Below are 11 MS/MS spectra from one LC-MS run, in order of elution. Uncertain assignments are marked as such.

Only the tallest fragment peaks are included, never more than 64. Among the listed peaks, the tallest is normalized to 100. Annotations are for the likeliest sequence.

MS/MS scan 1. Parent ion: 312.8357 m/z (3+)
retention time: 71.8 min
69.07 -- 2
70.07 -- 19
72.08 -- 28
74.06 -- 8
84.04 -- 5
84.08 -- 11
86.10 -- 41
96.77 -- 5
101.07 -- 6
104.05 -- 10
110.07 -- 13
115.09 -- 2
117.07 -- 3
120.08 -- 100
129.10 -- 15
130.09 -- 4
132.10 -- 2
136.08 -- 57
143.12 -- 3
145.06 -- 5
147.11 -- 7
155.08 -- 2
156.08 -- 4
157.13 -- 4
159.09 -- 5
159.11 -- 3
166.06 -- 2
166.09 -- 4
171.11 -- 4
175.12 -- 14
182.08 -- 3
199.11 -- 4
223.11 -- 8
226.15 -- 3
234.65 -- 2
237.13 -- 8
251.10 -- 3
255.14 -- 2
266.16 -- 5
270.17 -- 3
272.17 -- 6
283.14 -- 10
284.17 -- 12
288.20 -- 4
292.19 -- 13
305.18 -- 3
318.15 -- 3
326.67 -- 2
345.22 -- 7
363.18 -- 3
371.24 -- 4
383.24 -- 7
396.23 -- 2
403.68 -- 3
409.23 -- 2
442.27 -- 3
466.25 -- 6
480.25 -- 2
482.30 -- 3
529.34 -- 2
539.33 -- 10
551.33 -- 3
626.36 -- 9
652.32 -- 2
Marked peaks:
72.08 immonium V
74.06 y1²⁺
84.08 immonium K-NH3
110.07 immonium H
117.07 int(SG-CO)
120.08 immonium F
129.10 y1-H2O
130.09 y1-NH3
136.08 immonium Y
145.06 int(SG)
147.11 y1
223.11 int(YS-CO)
237.13 int(VH)
251.10 int(YS)
266.16 y2-H2O
270.17 y5²⁺
283.14 a2
284.17 y2
383.24 y3
482.30 y4
539.33 y5
626.36 y6
Assignment: FYSGVVHK (confidence 95%)

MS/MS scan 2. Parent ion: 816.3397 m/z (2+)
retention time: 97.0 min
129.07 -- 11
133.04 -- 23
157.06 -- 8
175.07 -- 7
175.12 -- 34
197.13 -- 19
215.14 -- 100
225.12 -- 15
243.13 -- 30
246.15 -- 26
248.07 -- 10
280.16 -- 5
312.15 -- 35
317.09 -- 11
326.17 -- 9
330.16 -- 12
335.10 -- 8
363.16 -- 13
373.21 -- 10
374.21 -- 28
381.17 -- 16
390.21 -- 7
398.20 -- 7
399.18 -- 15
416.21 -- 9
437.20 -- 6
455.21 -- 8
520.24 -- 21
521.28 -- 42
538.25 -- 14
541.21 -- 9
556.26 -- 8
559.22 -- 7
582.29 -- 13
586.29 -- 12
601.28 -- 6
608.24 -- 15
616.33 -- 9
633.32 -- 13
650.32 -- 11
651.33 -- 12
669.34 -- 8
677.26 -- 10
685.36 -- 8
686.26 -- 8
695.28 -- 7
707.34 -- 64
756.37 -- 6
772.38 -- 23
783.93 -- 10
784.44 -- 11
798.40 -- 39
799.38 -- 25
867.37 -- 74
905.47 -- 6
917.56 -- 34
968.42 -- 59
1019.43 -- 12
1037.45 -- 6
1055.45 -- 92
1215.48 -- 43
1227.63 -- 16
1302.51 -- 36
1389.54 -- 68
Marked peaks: none
Assignment: unknown

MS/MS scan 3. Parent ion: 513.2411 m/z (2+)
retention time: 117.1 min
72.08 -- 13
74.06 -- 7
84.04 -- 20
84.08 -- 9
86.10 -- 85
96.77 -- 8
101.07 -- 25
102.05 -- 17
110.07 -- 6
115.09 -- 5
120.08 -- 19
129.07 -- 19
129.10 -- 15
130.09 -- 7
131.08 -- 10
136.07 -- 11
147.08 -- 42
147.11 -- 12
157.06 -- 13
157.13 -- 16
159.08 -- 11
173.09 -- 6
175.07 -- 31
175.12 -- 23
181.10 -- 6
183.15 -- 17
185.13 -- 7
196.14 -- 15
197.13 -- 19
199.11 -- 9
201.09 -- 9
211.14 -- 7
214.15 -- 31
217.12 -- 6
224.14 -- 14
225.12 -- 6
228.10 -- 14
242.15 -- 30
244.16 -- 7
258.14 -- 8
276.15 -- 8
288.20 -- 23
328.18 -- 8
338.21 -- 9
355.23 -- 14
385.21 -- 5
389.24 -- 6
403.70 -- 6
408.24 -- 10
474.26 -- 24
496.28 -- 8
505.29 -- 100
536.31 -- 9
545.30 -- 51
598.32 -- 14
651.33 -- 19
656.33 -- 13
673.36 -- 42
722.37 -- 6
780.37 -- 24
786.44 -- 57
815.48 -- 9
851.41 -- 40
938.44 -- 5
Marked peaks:
84.04 immonium E-H2O
84.08 immonium K-NH3
86.10 immonium L/I
102.05 immonium E
120.08 immonium F
129.10 y1-H2O
130.09 y1-NH3
147.08 a2
147.11 y1
157.06 b2-H2O
175.07 b2
228.10 b3-H2O
258.14 y2-H2O
276.15 y2
389.24 y3
536.31 y4
651.33 y5
780.37 y6
851.41 y7
938.44 y8
Assignment: SSAEDFLEK (confidence 70%); else SSAEDFIEK (confidence 25%)
These differ only by I and L, which have the same mass.

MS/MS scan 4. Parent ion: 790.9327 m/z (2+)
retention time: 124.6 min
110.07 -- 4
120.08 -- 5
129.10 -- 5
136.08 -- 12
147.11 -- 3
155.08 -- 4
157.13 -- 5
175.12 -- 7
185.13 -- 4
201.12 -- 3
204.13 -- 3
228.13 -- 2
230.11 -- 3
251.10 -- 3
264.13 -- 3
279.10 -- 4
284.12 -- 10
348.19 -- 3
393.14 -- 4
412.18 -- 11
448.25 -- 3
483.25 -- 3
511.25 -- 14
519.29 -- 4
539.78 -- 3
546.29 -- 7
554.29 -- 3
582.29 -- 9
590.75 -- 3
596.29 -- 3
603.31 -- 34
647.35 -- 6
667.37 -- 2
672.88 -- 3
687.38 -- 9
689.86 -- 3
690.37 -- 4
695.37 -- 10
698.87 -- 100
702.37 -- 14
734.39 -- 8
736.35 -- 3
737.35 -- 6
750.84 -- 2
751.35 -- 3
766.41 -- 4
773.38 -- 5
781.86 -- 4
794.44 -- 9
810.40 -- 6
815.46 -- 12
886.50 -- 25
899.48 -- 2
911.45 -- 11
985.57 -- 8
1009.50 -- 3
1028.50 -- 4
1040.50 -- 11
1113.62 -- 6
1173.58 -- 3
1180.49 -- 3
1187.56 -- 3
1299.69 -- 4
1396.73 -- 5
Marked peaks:
110.07 immonium H
129.10 y1-H2O
147.11 y1
201.12 b2
204.13 y2
348.19 y4
546.29 y6
603.31 y7
690.37 y15²⁺
702.37 y8
815.46 y9
886.50 y10
985.57 y11
Assignment: ISAGEHVALVGPTGSGK at M+1 (confidence 90%)

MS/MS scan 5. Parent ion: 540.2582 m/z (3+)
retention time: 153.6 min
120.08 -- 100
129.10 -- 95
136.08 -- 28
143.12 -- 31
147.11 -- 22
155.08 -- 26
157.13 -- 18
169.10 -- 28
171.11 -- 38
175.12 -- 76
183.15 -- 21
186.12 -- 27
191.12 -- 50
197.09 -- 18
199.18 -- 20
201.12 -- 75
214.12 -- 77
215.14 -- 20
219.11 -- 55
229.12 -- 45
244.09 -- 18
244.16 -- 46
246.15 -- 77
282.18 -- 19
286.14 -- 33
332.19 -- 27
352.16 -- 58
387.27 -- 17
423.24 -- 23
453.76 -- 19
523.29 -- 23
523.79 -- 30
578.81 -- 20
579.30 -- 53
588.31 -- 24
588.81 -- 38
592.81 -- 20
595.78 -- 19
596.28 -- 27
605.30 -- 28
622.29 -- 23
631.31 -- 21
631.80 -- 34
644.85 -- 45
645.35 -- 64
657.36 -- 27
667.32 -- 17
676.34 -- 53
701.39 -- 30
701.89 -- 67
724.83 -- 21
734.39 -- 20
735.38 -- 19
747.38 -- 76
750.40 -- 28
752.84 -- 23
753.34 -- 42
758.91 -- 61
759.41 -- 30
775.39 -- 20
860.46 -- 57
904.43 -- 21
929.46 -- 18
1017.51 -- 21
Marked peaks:
120.08 immonium F
143.12 a2
171.11 b2
175.12 y1
244.09 int(GDA)
246.15 y2
286.14 b3
596.28 y10²⁺
622.29 y5
631.80 y11²⁺
667.32 y12²⁺
724.83 y13²⁺
735.38 y6
753.34 y14²⁺
929.46 y8
Assignment: LGDAAFDGHLNFN(deam)AR (confidence 90%); else LGDAAFDGHLN(deam)FNAR (confidence 10%)
These differ only in where the modification sits.

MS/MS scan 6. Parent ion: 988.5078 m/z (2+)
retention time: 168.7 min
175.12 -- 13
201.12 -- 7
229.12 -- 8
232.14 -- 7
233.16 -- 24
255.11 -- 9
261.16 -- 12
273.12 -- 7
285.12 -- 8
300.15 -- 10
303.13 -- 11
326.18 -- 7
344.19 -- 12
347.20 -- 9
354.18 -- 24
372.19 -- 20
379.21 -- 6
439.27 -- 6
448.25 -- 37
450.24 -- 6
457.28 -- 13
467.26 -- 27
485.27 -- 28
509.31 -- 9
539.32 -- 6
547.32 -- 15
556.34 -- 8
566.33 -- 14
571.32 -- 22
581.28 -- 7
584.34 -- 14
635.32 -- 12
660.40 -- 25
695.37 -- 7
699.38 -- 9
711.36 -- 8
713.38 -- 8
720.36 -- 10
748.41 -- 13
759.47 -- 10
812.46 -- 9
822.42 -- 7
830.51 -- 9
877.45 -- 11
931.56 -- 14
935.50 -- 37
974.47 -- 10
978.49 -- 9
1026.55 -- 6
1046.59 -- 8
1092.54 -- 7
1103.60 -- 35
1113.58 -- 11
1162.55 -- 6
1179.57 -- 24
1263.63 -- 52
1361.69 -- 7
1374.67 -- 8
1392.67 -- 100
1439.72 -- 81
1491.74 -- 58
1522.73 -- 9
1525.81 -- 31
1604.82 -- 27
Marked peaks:
175.12 y1
201.12 int(VT)
229.12 int(VE)
255.11 b4-H2O
273.12 b4
344.19 a5
347.20 y3
354.18 b5-H2O
372.19 b5
448.25 y4
457.28 a6
467.26 b6-H2O
485.27 b6
547.32 y5
556.34 a7
566.33 b7-H2O
584.34 b7
660.40 y6
695.37 b8-H2O
713.38 b8
759.47 y7
830.51 y8
931.56 y9
1103.60 y11
1263.63 y12
1374.67 y13-H2O
1392.67 y13
1491.74 y14
1604.82 y15
Assignment: AGGSVLVEC(cam)GDTAVLVTATR (confidence 99%)

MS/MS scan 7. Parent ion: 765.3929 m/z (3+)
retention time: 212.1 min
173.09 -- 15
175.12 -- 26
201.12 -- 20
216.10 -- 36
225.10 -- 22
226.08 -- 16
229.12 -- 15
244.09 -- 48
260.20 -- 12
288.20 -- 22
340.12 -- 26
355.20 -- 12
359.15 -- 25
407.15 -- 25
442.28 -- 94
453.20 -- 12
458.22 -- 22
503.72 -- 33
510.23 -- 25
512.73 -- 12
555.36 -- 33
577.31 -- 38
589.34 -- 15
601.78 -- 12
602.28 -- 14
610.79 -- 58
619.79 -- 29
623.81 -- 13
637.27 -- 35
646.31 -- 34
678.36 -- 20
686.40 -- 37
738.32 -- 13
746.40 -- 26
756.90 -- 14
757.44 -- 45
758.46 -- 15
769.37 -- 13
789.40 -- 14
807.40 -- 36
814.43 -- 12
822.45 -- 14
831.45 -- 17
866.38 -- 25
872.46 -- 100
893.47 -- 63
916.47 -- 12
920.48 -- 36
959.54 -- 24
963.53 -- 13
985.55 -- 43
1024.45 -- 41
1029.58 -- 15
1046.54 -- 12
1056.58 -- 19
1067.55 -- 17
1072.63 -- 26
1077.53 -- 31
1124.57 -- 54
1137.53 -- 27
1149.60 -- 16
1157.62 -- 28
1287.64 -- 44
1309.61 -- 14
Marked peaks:
173.09 int(TA)
175.12 y1
201.12 int(ID-CO)
229.12 int(ID)
442.28 y4
503.72 b9-H2O²⁺
510.23 b4
512.73 b9²⁺
555.36 y5
610.79 b11-H2O²⁺
619.79 b11²⁺
646.31 b12-H2O²⁺
686.40 y6
738.32 b6
757.44 y7
769.37 b14²⁺
866.38 b7
872.46 y8
985.55 y9
1024.45 b9
1056.58 y10
1137.53 b10
1309.61 b12
Assignment: SVH(cam)EPMQTGITAIDAMIPIGR (confidence 50%); else (cam)-SVHEPMQTGITAIDAMIPIGR (confidence 10%); else SVHE(cam)PMQTGITAIDAMIPIGR (confidence 5%)
These differ only in where the modification sits.

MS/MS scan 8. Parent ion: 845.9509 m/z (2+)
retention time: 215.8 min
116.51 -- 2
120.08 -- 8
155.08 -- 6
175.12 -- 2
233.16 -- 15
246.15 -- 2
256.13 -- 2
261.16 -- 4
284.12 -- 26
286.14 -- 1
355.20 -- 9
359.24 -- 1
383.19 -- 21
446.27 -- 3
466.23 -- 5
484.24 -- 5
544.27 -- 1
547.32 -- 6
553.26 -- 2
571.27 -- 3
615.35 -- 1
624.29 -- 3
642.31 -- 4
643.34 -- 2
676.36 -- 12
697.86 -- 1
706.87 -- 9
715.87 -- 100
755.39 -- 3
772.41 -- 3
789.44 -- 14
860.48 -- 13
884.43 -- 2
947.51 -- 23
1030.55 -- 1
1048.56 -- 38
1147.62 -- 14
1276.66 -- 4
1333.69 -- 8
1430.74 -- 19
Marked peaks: none
Assignment: no reliable match

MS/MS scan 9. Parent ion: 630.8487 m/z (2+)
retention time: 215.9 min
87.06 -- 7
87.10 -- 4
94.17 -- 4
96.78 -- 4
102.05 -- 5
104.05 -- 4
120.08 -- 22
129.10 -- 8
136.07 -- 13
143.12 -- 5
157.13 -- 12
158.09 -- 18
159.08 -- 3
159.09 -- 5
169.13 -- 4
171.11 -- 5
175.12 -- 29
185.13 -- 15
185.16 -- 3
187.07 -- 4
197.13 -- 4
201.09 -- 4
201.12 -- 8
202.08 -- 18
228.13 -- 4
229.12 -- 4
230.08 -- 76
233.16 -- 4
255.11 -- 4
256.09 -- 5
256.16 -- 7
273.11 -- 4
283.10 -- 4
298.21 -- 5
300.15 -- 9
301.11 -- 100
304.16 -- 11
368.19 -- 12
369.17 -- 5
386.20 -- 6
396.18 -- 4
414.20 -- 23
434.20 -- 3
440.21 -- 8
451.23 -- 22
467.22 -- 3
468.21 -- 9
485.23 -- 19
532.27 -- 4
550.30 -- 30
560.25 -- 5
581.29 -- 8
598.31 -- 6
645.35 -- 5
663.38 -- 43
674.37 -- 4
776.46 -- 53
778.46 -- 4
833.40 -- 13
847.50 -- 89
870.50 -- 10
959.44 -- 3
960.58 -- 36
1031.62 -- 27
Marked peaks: none
Assignment: unidentified

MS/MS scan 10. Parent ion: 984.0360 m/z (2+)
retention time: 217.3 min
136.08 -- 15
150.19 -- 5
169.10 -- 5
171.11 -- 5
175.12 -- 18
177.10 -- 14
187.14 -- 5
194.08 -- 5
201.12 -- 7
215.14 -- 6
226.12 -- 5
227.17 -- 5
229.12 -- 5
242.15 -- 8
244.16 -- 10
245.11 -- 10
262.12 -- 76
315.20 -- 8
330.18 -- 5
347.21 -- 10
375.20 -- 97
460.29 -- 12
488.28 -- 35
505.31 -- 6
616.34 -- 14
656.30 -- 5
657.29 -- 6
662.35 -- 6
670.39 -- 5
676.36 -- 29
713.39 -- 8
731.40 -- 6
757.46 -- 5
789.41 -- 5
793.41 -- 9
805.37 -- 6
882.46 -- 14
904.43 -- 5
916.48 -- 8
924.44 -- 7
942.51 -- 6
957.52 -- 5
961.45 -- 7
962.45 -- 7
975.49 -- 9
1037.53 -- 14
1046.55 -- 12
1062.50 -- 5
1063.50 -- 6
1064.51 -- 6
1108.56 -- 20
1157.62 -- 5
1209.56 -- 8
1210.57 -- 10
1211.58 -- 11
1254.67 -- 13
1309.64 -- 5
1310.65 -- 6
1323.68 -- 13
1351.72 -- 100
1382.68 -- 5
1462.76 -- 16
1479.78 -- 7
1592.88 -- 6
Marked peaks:
169.10 int(PA)
171.11 int(GL)
177.10 a1
226.12 int(QP)
227.17 int(LI)
242.15 int(IQ)
244.16 y2
262.12 b2
315.20 y3
347.21 a3
375.20 b3
460.29 a4
488.28 b4
616.34 b5
676.36 y13²⁺
713.39 b6
757.46 y7
1157.62 y11
1254.67 y12
1351.72 y13
1462.76 y14-NH3
1479.78 y14
1592.88 y15
Assignment: (cam)-FGLIQPPADVDVVMIAPK (confidence 75%)

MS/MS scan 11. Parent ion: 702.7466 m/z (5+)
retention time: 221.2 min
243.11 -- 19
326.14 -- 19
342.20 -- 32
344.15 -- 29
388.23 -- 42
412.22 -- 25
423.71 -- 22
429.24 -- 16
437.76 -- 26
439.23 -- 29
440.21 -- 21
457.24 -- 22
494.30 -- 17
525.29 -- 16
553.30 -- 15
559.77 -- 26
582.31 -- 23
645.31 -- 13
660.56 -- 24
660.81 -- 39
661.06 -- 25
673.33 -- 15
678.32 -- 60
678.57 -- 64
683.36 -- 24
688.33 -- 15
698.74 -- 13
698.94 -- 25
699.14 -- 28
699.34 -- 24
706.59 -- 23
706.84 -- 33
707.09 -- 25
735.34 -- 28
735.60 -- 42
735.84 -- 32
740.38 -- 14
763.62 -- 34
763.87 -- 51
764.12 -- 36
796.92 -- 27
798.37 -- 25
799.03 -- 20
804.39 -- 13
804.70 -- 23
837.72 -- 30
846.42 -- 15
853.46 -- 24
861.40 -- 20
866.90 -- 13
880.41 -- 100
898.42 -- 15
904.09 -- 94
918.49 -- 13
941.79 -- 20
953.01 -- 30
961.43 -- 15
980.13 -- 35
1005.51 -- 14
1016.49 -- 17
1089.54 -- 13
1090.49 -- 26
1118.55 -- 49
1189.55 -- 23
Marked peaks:
243.11 b3
326.14 b4-H2O
342.20 int(LLD)
344.15 b4
388.23 y4
423.71 y8²⁺
429.24 a5
439.23 b5-H2O
440.21 b5-NH3
457.24 b5
525.29 y5
553.30 b6-NH3
582.31 y6
683.36 y7
688.33 y13²⁺
698.74 parent-H2O⁵⁺
698.94 parent-NH3⁵⁺
699.14 parent-NH3⁵⁺ iso1
699.34 parent-NH3⁵⁺ iso2
798.37 y15²⁺
804.70 y22³⁺
837.72 y23³⁺
846.42 y8
861.40 y24³⁺
866.90 y16²⁺
880.41 y25³⁺
904.09 y26³⁺
941.79 y27³⁺
961.43 y9
980.13 y28³⁺
1090.49 y10
1189.55 y11
Assignment: AGNTLLDIAGAVEDHVKAHGYSVVEDYTGHGVGR at M+2 (confidence 99%)

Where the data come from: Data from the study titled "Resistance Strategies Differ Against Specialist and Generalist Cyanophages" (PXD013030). Conditions of this sample: organism: Synechococcus; treatment: cyanophage infection. The protein sample was treated with trypsin for digestion. Spectra from Q Exactive, fragmentation method HCD.